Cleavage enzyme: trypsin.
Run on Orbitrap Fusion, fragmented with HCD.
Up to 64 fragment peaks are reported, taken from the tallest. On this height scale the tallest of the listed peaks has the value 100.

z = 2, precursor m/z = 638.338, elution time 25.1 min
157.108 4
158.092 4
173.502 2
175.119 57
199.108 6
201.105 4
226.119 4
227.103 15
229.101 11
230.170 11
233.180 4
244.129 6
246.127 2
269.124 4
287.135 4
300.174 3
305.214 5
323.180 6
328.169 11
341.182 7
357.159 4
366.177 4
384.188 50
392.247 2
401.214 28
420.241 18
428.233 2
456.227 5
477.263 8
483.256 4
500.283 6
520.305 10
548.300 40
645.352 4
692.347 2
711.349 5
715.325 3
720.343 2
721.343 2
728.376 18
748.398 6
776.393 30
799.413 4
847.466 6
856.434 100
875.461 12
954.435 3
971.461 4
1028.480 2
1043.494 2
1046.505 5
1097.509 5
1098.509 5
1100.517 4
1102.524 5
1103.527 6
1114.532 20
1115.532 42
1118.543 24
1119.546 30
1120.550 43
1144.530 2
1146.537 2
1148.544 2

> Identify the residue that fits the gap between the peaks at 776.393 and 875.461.
Between the peaks lies a gap of 99.068, matching valine (V), for which the residue mass is 99.068.

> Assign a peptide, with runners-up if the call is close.
#1 [TMTpro]-DGAPMVPER - very high, 99%

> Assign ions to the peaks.
y8 856.434; y1 175.119; y3-NH3 384.188; b3 548.300; b5 776.393; y3 401.214; b1 420.241; y6 728.376; internal PE 227.103; b6 875.461; internal PM 229.101; internal PMV 328.169; a3 520.305; b2 477.263; y4 500.283; a5 748.398; internal PE-CO 199.108; a6 847.466; y6-NH3 711.349; cleaved tag 305.214; b4 645.352; internal GAP 226.119; y1-NH3 158.092; internal PM-CO 201.105; y2-NH3 287.135; y7 799.413; internal GAPM 357.159; y4-NH3 483.256; y1-H2O 157.108; a1 392.247

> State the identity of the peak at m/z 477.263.
What appears at m/z 477.263 is b2, namely the first 2 residues (DG), charge 1+.

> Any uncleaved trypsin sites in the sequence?
There are none.